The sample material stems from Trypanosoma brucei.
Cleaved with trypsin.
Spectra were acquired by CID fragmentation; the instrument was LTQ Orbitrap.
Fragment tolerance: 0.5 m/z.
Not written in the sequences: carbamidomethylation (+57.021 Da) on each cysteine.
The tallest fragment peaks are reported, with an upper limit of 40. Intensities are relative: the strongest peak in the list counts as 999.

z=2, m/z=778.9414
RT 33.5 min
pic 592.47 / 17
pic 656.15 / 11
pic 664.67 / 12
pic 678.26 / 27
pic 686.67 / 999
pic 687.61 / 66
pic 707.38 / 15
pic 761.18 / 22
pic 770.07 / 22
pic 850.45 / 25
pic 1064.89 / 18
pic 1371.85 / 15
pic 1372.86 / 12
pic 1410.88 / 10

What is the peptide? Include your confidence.
GKPPIVDGELFASVK, probability 0.99

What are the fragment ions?
850.45 y8, 686.67 y13²⁺, 592.47 b6, 1410.88 b14, 770.07 p-H2O²⁺

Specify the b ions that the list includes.
b6 and b14.

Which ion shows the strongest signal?
The ion y13²⁺ accounts for m/z 686.67: the last 13 residues (PPIVDGELFASVK), charge 2+.